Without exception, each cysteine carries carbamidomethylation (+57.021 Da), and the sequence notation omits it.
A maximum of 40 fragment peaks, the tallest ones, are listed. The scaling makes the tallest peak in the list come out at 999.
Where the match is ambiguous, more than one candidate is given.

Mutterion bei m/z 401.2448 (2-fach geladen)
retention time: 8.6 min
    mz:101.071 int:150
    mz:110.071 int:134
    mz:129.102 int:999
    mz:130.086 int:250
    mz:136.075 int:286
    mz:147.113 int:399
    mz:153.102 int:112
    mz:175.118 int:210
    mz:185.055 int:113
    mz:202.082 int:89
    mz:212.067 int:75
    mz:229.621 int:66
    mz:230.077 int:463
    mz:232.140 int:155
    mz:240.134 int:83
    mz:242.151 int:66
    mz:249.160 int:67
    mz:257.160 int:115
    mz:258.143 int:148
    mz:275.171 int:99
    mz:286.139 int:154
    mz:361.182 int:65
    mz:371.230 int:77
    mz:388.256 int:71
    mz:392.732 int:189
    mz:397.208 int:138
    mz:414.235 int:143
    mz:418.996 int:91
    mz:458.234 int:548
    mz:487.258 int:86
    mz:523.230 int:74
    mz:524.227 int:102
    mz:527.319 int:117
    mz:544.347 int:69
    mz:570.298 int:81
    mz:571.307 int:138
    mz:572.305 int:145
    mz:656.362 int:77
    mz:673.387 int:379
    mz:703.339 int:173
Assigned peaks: 101.071 -> immonium Q, 129.102 -> y1-H2O, 130.086 -> y1-NH3, 147.113 -> y1, 257.160 -> y2-H2O, 258.143 -> y2-NH3, 275.171 -> y2, 286.139 -> int GLD, 371.230 -> y3-NH3, 388.256 -> y3, 392.732 -> precursor-NH3^2+, 397.208 -> b4-NH3, 414.235 -> b4, 527.319 -> b5, 656.362 -> y6-NH3, 673.387 -> y6
Candidate peptides:
#1 KGLDIQK: 98%
Formula: C35H64N10O11
Monoisotopic mass: 800.4756 Da
Precursor mass error: -0.7 ppm
Intensity explained: 50%
Backbone bonds with an ion: 4 of 6
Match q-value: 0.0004
From protein: Beta-lactoglobulin (LGB, P02754)
Position in protein: 24-30
Cleavage: one end was not made by the enzyme

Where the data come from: The protease here was trypsin. Acquired on Orbitrap Exploris 480.